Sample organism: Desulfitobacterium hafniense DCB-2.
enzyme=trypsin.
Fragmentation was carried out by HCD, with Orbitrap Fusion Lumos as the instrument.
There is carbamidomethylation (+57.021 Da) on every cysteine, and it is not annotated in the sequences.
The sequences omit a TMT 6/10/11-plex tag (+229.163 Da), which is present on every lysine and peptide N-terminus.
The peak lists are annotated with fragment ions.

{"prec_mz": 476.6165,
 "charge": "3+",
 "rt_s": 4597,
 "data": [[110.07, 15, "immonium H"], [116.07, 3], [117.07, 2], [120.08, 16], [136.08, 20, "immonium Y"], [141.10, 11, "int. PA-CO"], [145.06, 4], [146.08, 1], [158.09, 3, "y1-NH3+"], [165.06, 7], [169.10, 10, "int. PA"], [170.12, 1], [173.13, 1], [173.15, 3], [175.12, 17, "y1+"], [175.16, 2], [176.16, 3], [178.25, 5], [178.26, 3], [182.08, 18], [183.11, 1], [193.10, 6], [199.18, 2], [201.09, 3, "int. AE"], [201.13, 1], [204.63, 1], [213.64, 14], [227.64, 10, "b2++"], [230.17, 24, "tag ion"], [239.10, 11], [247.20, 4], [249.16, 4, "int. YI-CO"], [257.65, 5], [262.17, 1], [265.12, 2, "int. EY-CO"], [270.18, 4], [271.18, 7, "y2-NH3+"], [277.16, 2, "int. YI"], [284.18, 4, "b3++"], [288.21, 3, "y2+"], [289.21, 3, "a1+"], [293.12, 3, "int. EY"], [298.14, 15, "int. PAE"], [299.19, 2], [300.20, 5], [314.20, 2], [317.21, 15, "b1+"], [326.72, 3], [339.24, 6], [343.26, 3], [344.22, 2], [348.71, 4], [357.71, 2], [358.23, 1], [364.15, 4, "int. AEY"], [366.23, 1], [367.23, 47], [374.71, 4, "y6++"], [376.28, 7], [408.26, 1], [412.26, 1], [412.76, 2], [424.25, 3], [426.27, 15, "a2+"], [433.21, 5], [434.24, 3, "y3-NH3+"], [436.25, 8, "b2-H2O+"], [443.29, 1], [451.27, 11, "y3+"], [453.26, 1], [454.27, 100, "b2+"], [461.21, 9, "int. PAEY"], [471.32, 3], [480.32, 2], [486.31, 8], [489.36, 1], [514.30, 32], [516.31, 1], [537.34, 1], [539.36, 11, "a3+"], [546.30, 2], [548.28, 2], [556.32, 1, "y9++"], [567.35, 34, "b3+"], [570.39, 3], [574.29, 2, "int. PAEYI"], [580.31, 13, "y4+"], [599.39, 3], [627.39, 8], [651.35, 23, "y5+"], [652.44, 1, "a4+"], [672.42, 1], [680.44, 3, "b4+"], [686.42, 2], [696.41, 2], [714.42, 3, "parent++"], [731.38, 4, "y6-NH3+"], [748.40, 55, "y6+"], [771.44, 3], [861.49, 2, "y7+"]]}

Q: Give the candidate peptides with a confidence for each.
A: SHLIPAEYIR (confidence 99%)

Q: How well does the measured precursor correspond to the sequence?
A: The mass error is +9.9 ppm, as the calculated m/z is 476.6118.

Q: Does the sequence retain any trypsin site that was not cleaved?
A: No missed cleavages.

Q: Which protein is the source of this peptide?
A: DNA mismatch repair protein MutS (mutS, Q24X61), residues 480 to 489.